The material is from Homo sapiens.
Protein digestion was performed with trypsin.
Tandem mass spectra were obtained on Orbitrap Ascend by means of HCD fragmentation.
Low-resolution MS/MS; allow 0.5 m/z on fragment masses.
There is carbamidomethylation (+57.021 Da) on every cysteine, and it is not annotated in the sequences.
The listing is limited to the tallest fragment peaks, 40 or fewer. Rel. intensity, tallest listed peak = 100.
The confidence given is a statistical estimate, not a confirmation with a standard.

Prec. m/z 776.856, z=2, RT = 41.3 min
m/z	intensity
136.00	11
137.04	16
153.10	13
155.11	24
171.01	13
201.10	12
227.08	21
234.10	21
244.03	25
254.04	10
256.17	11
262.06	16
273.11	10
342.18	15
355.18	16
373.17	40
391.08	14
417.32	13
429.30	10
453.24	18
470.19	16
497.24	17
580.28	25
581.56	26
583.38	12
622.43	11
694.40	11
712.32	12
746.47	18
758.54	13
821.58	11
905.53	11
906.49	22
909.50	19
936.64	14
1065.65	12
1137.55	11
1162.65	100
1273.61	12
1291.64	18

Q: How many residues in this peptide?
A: The peptide is 12 residues long.

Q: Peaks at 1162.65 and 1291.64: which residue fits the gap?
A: The spacing comes out at 128.99. That corresponds to glutamate (E), residue mass 129.04.

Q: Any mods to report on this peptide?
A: Yes, as follows: a heavy SILAC label on K12.

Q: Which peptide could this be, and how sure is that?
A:
* CTEPEDQLYYVK(+8.01) - very strong, 99%

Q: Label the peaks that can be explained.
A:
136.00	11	immonium Y
137.04	16	y1-H2O
153.10	13	unknown
155.11	24	y1
171.01	13	unknown
201.10	12	unknown
227.08	21	unknown
234.10	21	a2
244.03	25	b2-H2O
254.04	10	unknown
256.17	11	unknown
262.06	16	b2
273.11	10	unknown
342.18	15	unknown
355.18	16	unknown
373.17	40	b3-H2O
391.08	14	b3
417.32	13	y3
429.30	10	unknown
453.24	18	unknown
470.19	16	b4-H2O
497.24	17	unknown
580.28	25	y4
581.56	26	unknown
583.38	12	unknown
622.43	11	unknown
694.40	11	unknown
712.32	12	unknown
746.47	18	unknown
758.54	13	unknown
821.58	11	y6
905.53	11	unknown
906.49	22	unknown
909.50	19	unknown
936.64	14	unknown
1065.65	12	y8
1137.55	11	unknown
1162.65	100	y9
1273.61	12	y10-H2O
1291.64	18	y10

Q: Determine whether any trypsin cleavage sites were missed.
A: None were missed.

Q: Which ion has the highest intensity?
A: The annotation at m/z 1162.65 is y9, which stands for the last 9 residues (PEDQLYYVK), charge 1+.

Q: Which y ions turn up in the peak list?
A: y1, y3, y4, y6, y8, y9 and y10.

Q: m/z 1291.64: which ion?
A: The signal at m/z 1291.64 corresponds to y10, namely the last 10 residues (EPEDQLYYVK), charge 1+.